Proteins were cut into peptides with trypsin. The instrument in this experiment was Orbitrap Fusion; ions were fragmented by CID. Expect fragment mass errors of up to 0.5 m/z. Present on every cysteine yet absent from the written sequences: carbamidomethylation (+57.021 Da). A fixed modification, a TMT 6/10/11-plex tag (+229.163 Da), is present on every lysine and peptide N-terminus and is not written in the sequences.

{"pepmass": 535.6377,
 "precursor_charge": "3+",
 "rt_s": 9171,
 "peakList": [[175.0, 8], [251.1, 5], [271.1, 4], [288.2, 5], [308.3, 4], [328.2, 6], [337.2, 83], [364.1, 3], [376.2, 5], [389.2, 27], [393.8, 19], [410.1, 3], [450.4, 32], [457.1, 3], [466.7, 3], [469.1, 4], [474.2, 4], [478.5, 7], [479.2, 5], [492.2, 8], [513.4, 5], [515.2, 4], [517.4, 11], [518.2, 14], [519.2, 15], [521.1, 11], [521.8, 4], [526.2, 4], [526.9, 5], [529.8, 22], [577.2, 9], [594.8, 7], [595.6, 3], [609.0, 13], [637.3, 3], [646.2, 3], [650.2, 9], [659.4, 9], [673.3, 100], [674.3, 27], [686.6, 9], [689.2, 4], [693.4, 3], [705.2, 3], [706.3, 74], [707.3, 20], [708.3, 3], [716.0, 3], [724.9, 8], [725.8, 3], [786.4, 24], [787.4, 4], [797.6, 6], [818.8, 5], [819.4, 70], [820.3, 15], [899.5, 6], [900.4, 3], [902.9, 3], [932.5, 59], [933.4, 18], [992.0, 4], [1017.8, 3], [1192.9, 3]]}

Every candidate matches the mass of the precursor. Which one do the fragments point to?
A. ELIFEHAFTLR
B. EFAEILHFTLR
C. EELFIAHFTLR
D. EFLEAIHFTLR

B

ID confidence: 99%
Interpreted peaks: y1 = 175.0; y2 = 288.2; y3 = 389.2; y5 = 673.3; y5^2+ = 337.2; y6 = 786.4; y6^2+ = 393.8; y7 = 899.5; y7^2+ = 450.4; b3 = 577.2; b4 = 706.3; b5 = 819.4; b6 = 932.5; b6^2+ = 466.7; b8^2+ = 609.0; b9^2+ = 659.4; b10^2+ = 716.0; y4-H2O = 518.2; y4-NH3 = 519.2; y5-H2O^2+ = 328.2; b9-H2O^2+ = 650.2; parent-H2O^3+ = 529.8; y5 iso1 = 674.3; b4 iso1 = 707.3; y6 iso1 = 787.4; b5 iso1 = 820.3; y7 iso1 = 900.4; b6 iso1 = 933.4